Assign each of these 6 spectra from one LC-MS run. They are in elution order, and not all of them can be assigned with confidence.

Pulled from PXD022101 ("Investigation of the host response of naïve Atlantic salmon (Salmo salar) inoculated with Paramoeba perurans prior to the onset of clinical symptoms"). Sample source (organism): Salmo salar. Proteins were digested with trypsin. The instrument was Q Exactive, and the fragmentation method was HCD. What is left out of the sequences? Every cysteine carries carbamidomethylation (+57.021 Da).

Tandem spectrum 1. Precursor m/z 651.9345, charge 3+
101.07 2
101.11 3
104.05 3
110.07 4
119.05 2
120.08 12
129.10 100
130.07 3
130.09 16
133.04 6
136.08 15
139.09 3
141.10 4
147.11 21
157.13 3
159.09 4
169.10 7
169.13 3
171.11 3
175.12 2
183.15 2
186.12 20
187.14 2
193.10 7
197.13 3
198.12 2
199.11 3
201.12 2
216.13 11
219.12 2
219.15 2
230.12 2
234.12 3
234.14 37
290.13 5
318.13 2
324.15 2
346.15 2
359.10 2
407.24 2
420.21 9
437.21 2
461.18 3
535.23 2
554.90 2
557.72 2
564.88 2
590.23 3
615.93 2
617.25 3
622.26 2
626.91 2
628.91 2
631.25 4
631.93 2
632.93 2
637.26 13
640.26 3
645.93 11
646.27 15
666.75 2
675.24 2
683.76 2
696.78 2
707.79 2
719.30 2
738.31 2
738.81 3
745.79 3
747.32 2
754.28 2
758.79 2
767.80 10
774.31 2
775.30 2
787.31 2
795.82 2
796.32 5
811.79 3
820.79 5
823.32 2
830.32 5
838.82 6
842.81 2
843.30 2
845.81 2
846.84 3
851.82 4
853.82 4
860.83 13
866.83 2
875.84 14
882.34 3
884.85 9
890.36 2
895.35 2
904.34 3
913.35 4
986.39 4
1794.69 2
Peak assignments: no assignments
Sequence: none found
Measured neutral mass: 1952.782 Da

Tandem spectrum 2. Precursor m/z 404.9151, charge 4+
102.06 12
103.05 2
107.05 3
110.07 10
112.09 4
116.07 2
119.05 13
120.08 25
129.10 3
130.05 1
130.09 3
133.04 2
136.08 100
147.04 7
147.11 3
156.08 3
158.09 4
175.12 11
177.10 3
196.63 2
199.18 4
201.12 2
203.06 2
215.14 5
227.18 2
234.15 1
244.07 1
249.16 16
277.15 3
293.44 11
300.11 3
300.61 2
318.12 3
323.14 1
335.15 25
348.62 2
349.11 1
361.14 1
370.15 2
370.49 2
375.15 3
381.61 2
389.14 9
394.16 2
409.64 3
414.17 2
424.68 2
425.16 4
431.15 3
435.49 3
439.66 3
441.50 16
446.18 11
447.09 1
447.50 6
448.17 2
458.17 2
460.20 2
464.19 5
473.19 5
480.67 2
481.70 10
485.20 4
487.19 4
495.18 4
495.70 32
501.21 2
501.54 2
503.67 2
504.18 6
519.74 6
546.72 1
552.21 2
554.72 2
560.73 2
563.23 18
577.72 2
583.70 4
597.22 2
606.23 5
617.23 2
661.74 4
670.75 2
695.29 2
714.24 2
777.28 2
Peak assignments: 102.06 immonium E, 112.09 immonium R-NH3, 120.08 immonium F, 133.04 immonium C(cam), 136.08 immonium Y, 158.09 y1-NH3, 175.12 y1, 249.16 a2, 277.15 b2, 318.12 y2-NH3, 335.15 y2, 446.18 y3-H2O, 464.19 y3, 495.18 y7-H2O++, 504.18 y7++, 577.72 y8++, 597.22 y9-H2O++, 606.23 y9++, 661.74 y10-H2O++, 670.75 y10++, 777.28 b6
Sequence: YIEGFEVNYECR plus a calcium ion in place of two protons (+37.947 Da), site not determined
Chance of being right: 90%
Measured neutral mass: 1615.631 Da

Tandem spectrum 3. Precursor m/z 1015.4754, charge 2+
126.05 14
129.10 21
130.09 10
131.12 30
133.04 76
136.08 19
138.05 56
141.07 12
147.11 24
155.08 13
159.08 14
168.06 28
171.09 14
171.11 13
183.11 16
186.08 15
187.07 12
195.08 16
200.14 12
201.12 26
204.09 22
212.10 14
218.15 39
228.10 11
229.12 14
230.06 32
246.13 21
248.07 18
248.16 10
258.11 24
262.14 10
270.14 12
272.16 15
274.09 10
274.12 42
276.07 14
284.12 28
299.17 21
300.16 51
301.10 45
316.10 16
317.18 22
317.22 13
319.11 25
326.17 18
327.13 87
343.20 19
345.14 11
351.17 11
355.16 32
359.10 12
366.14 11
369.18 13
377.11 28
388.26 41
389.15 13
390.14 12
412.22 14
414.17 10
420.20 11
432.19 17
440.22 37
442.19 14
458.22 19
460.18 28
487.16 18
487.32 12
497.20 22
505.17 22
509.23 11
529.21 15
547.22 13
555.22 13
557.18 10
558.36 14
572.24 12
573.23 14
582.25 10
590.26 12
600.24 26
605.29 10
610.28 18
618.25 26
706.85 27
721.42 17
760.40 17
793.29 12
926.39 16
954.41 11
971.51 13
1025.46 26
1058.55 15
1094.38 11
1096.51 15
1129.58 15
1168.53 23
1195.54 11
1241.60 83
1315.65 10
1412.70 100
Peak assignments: 129.10 y1-H2O, 130.09 y1-NH3, 133.04 immonium C(cam), 136.08 immonium Y, 147.11 y1, 159.08 a2, 187.07 b2, 200.14 y2-H2O, 201.12 y2-NH3, 218.15 y2, 258.11 internal GEA, 272.16 a3, 284.12 internal PGE, 300.16 b3, 301.10 internal CSA-H2O, 317.22 y3, 319.11 internal CSA, 345.14 internal GEAS, 355.16 internal APGE, 388.26 y4, 389.15 internal DLC, 432.19 a4, 442.19 internal PGEAS, 460.18 b4, 487.32 y5, 529.21 b5-H2O, 547.22 b5, 558.36 y6, 600.24 b6-H2O, 618.25 b6, 706.85 y14++, 721.42 y7, 954.41 b10-H2O, 971.51 y9, 1058.55 y10, 1129.58 y11, 1241.60 y12-NH3, 1315.65 y13, 1412.70 y14
Sequence: ADLCSAPGEASSYYAVAVAK
Chance of being right: 99%
Modified residues: only the fixed ones
Mass error: -4.9 ppm
Cleavages seen: 16 of 19
Measured neutral mass: 2028.936 Da
Order taken from the database: A1-D2, G8-E9, S12-Y13

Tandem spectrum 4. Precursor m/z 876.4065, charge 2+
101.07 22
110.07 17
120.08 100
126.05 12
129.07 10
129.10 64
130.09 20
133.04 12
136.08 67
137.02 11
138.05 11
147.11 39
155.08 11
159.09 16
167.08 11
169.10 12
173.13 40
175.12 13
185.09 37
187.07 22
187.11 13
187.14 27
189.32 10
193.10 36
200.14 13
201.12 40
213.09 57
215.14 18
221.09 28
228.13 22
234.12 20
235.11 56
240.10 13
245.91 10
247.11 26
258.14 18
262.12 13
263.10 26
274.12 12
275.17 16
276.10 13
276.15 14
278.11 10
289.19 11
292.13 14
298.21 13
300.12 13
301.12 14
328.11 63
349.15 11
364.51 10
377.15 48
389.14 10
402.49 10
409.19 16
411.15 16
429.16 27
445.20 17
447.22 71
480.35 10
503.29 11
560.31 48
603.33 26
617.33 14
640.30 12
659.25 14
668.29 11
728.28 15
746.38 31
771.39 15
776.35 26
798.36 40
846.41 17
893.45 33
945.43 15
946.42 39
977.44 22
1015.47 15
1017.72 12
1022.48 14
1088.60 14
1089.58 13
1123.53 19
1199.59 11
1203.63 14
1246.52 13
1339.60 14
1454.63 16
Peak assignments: 120.08 immonium F, 129.10 y1-H2O, 130.09 y1-NH3, 147.11 y1, 159.09 immonium W, 173.13 a2, 201.12 b2, 258.14 y2-H2O, 276.15 y2, 300.12 internal SPD, 328.11 internal PDD, 447.22 y4, 560.31 y5, 659.25 internal PDDTTE, 746.38 y6, 776.35 y13++, 893.45 y7, 1022.48 y8, 1123.53 y9, 1339.60 y11, 1454.63 y12
Sequence: LSPDDTTEFWLGNEK
Chance of being right: 99%
Modified residues: none
Mass error: -3.7 ppm
Cleavages seen: 11 of 14
Measured neutral mass: 1750.798 Da
Order taken from the database: L1-S2, D5-T6, G12-N13

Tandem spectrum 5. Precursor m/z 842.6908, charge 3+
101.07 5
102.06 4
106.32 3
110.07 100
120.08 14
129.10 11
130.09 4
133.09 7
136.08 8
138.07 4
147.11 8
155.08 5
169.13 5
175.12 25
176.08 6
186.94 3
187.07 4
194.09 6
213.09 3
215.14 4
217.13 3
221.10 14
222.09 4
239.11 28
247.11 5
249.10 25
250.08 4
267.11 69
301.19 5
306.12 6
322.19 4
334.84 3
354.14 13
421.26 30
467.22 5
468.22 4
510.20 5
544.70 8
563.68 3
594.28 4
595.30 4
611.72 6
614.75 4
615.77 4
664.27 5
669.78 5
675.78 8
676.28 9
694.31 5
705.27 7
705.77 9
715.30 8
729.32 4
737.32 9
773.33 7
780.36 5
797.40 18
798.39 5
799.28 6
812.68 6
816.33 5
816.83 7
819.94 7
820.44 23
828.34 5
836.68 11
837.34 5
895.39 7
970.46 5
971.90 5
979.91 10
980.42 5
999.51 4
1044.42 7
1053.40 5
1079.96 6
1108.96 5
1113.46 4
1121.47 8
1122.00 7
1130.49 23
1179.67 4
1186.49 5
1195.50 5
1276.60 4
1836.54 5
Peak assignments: 102.06 immonium E, 110.07 immonium H, 120.08 immonium F, 155.08 internal PG, 175.12 y1, 239.11 a2, 249.10 b2-H2O, 267.11 b2, 322.19 y2, 421.26 y3, 773.33 y13++, 780.36 y6-NH3, 797.40 y6, 836.68 precursor-H2O+++, 979.91 y17++, 1044.42 y18++, 1053.40 b19++, 1079.96 y19++, 1121.47 y20-H2O++, 1130.49 y20++, 1186.49 y21-NH3++
Sequence: HETAEANVECAPGPLDNFDVFR with a calcium ion in place of two protons (+37.947 Da); the site is not settled
Chance of being right: 40%
Other contenders: something else (confidence 60%)
Measured neutral mass: 2525.051 Da

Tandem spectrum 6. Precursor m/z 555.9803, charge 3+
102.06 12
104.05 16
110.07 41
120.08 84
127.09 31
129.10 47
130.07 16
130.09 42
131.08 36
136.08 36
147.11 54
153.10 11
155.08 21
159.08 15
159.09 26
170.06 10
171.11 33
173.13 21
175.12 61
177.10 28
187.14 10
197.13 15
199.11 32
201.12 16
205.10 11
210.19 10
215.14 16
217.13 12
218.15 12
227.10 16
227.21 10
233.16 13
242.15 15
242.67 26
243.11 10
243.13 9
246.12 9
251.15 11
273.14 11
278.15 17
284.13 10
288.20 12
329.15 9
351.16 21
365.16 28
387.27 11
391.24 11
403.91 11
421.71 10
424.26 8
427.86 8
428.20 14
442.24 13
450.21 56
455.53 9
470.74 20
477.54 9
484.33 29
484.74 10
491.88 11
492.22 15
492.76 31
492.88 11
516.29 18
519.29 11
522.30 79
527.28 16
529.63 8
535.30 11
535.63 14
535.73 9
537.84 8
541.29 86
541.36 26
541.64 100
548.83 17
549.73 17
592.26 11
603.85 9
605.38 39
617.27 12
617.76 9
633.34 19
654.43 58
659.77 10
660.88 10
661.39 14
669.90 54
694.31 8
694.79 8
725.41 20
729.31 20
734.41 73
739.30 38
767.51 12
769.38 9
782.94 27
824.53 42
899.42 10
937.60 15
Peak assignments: 102.06 immonium E, 110.07 immonium H, 171.11 a2, 175.12 y1, 199.11 b2, 242.67 y4++, 288.20 y2, 365.16 b6++, 387.27 y3, 421.71 b7++, 450.21 b8++, 484.33 y4, 522.30 y14+++, 537.84 y10++, 541.36 y5, 592.26 b5, 654.43 y6, 660.88 y12-H2O++, 661.39 y12-NH3++, 669.90 y12++, 725.41 y13-H2O++, 729.31 b6, 734.41 y13++, 767.51 y7, 782.94 y14++, 824.53 y8, 899.42 b8, 937.60 y9
Sequence: TPEELHLGILGPVIR plus a sodium ion in place of a proton (+21.982 Da), site not determined
Chance of being right: 90%
Protein match: ferroxidase (cp, A0A1S3KL83)
Measured neutral mass: 1664.919 Da